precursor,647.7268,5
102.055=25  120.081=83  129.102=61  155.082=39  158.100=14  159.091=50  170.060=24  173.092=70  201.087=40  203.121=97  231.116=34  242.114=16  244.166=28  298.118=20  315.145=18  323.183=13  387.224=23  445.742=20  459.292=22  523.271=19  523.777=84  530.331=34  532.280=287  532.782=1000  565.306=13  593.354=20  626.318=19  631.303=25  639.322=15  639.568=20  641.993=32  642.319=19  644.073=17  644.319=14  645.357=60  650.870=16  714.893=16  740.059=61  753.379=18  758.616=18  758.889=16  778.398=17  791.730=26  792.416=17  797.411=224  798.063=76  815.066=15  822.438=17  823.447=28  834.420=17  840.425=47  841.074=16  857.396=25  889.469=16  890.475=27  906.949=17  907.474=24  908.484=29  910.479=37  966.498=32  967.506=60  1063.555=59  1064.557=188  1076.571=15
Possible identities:
#1 WQQIWDERKTFKVNNPGEEGFDASKPK, probability 0.90
Modified residues: none | Monoisotopic mass: 3233.5894 Da | Explained intensity: 14% | Backbone bonds with an ion: 8 of 26 | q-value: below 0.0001 | Order not fixed by the main ion series: W1-Q2, Q3-D6, E7-N15, P16-G20, S24-K25, P26-K27
Peak labels: 102.055 (Imm-E), 120.081 (Imm-F), 129.102 (y1-H2O), 159.091 (Imm-W), 244.166 (y2), 298.118 (b2-NH3), 315.145 (b2), 323.183 (y6++), 459.292 (y4), 530.331 (y5), 631.303 (y12++), 644.319 (prec-NH3^5), 645.357 (y6), 792.416 (y7), 815.066 (b20+++), 857.396 (b6)

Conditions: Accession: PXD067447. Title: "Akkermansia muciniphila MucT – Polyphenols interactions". The sample comes from Akkermansia muciniphila ATCC BAA-835. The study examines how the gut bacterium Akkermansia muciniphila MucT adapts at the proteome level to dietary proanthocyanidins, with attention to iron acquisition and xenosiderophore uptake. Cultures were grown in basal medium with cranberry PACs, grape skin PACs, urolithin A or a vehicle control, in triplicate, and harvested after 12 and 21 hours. The peptides result from digestion with trypsin. Fragmentation was carried out by HCD, with Orbitrap Exploris 480 as the instrument.